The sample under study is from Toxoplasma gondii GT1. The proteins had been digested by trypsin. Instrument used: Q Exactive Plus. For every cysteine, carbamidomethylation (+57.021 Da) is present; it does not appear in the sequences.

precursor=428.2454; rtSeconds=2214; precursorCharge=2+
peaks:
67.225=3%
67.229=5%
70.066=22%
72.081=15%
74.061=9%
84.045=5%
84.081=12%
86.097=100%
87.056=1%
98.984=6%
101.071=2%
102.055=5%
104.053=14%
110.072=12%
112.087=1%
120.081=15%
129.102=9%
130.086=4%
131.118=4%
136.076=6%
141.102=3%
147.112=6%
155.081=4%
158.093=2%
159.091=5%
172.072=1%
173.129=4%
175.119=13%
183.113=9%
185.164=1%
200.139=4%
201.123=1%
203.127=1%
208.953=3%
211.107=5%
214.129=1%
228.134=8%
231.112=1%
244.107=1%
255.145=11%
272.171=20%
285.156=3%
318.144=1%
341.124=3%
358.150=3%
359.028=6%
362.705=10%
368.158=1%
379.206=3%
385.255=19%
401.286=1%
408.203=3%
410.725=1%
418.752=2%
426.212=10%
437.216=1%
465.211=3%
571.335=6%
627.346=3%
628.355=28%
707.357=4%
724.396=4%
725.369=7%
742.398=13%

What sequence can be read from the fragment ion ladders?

The neutral mass calculated from the precursor m/z 428.2454 and charge 2+ is 854.476 Da.

y series, C-terminal end first, starting from the mass of water plus a proton (19.018):
y1 175.119: +156.101 = R
y2 272.171: +97.052 = P
y3 385.255: +113.084 = L/I
y4 571.335: +186.080 = W
y5 628.355: +57.020 = G
y6 742.398: +114.043 = N
From the end of the y ladder to the whole peptide (MH+): 113.09 = L/I

b ladder, starting at 1.007 for a proton, read from the N-terminus:
b2 228.134: +227.127 = a gap that may be A + R, or L/I + N, or Q + V (this step gives no order)
b3 285.156: +57.022 = G

The sequence assigned to this spectrum is LNGWLPR, and its computed mass is 854.476 Da. Caveat: nothing in these steps tells L from I.

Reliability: 0.99
What each peak is:
P immonium	70.066
L/I immonium	86.097
N immonium	87.056
R-NH3 immonium	112.087
y1-NH3	158.093
W immonium	159.091
int(NG)	172.072
y1	175.119
a2	200.139
b2-NH3	211.107
b2	228.134
int(GW)	244.107
y2-NH3	255.145
y2	272.171
b3	285.156
int(NGW)	358.150
y3	385.255
y4	571.335
y5	628.355
y6-NH3	725.369
y6	742.398